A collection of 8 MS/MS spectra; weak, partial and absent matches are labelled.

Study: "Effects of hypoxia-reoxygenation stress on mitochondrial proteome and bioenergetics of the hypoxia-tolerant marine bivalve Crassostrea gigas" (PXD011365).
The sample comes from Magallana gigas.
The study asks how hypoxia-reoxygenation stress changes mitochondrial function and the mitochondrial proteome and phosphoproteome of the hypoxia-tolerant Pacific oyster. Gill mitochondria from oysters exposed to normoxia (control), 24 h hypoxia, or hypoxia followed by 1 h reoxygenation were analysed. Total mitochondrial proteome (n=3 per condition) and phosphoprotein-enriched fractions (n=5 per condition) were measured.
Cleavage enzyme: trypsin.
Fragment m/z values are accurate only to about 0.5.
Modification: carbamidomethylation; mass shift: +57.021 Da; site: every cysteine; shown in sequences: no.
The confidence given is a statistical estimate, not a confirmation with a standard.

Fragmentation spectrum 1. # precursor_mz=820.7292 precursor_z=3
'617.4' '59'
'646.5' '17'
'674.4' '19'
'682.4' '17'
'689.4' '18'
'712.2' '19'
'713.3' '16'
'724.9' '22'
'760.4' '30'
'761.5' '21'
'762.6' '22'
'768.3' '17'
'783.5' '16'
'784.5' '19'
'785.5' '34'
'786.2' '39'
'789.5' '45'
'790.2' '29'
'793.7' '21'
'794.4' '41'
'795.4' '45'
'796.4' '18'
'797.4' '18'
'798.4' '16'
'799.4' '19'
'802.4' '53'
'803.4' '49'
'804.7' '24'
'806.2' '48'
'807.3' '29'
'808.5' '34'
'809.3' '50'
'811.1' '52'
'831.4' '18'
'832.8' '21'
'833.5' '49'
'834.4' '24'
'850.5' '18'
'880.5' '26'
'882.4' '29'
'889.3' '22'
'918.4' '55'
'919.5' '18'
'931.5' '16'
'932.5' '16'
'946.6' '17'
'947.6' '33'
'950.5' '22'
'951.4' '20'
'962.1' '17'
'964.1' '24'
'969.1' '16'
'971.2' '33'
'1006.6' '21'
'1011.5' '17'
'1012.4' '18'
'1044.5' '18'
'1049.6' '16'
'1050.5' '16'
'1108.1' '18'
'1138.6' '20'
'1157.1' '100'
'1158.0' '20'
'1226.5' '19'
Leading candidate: unassigned

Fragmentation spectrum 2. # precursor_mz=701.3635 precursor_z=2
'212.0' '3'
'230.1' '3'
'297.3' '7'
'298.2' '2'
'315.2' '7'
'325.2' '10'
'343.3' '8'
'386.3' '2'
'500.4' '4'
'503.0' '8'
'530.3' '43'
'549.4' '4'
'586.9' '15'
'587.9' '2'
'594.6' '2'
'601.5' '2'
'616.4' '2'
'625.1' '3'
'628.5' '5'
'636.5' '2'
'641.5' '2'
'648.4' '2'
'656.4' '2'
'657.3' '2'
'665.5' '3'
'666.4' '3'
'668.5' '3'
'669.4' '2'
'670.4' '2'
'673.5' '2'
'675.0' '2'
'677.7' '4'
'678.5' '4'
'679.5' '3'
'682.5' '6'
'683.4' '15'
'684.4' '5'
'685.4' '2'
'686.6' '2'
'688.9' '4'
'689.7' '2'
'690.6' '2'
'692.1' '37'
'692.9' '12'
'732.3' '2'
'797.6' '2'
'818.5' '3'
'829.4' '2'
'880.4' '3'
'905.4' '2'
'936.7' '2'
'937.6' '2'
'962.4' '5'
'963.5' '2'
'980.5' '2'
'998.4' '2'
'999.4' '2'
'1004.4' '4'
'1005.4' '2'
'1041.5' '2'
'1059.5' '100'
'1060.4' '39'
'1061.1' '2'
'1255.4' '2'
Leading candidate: unknown

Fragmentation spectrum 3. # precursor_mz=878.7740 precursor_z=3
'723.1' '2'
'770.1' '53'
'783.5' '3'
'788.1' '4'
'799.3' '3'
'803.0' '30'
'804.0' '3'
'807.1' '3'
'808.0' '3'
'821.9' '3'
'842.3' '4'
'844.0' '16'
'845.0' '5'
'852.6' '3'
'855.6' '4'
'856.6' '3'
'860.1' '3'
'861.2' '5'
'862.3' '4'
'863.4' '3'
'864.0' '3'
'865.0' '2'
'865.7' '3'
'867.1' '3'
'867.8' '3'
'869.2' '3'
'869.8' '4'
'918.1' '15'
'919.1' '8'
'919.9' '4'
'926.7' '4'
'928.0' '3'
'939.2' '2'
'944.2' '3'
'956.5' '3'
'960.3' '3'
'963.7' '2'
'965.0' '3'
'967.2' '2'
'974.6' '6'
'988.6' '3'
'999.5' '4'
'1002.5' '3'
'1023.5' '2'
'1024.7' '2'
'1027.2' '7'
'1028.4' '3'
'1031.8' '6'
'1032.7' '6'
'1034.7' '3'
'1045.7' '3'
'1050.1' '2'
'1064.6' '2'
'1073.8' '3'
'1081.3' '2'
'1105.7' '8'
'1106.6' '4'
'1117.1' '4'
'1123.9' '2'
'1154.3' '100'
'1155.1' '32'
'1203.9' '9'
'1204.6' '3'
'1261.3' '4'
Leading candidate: IDVPFDIFIEPLNPDKYPEMNK
Estimated probability: 0.95
Other candidates: nothing close
Peak identities: 770.1 -> y19^3, 803.0 -> y20^3, 918.1 -> y15^2, 1105.7 -> y18^2, 1154.3 -> y19^2, 1203.9 -> y20^2

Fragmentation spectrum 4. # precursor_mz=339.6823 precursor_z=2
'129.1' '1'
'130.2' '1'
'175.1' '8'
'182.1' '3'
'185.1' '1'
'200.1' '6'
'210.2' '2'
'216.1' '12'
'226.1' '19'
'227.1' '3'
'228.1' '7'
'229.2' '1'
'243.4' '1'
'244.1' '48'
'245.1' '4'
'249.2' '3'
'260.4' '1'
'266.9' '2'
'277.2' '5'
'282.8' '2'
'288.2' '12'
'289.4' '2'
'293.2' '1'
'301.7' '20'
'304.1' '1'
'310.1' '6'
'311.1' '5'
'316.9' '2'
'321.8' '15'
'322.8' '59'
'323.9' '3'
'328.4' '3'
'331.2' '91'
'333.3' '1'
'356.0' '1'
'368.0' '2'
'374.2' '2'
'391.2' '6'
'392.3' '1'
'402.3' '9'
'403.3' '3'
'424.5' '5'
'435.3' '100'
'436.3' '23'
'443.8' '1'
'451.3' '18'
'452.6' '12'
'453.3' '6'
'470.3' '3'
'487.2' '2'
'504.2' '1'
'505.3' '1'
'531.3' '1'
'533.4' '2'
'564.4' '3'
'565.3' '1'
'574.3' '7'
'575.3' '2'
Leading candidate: no confident match

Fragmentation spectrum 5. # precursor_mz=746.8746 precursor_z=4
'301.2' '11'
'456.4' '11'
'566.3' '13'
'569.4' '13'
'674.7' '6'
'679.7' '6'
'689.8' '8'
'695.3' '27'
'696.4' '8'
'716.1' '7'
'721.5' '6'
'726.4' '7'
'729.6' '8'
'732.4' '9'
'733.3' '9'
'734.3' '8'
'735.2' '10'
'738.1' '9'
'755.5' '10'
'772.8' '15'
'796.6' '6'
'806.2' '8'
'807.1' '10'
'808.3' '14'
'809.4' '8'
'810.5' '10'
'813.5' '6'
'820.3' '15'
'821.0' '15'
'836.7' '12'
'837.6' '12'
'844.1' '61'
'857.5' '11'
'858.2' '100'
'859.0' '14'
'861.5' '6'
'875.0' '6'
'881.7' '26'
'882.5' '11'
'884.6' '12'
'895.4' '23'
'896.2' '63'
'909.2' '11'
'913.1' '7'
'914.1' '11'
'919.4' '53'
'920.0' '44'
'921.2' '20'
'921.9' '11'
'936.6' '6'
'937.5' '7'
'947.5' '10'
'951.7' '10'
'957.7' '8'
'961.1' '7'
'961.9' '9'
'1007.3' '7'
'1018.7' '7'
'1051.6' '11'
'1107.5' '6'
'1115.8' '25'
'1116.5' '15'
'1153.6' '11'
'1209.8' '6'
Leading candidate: unknown

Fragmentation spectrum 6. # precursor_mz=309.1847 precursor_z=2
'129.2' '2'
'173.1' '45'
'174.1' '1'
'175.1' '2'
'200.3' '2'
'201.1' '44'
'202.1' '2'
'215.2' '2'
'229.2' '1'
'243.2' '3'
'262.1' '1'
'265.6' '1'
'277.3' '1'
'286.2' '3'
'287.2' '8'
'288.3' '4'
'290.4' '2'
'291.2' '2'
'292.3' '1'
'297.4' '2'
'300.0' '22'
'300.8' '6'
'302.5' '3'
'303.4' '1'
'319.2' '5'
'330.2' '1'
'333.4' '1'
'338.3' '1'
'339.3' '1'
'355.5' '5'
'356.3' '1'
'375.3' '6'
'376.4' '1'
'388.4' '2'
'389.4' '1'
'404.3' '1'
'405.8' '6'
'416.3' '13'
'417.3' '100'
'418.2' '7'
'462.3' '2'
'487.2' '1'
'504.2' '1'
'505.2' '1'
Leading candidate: unknown

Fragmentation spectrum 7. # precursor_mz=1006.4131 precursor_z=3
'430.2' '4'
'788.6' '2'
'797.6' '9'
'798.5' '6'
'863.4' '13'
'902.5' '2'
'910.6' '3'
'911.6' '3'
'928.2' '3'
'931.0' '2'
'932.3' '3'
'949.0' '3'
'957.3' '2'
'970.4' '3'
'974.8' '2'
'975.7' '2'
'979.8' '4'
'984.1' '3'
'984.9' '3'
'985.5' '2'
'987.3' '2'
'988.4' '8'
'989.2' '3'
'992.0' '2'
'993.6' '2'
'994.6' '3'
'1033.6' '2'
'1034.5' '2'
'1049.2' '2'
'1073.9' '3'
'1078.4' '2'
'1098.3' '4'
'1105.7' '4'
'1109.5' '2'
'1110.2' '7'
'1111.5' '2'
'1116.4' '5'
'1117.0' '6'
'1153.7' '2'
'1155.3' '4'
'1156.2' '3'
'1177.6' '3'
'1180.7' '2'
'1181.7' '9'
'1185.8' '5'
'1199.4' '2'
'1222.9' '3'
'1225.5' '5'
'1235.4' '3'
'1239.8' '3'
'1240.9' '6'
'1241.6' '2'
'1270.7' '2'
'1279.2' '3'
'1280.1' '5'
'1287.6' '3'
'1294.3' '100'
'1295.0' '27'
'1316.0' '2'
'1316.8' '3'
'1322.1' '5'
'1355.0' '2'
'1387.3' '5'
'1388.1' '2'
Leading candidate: unknown

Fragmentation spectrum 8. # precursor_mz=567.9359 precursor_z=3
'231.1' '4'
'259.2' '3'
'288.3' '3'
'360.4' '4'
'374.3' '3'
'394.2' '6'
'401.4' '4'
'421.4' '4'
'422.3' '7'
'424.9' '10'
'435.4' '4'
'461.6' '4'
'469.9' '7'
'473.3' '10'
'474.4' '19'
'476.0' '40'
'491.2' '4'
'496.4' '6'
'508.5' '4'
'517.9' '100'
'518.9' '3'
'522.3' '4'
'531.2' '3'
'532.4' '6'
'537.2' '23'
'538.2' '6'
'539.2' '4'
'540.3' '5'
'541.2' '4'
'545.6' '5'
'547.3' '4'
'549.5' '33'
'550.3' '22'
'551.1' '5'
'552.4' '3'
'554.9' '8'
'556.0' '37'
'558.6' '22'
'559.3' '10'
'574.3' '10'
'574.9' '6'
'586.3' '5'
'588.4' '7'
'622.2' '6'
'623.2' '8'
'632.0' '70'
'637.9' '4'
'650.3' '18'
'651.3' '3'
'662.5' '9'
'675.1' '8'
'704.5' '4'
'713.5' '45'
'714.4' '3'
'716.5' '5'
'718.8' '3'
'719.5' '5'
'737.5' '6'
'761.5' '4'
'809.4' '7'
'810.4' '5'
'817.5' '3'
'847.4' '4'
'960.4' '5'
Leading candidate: unassigned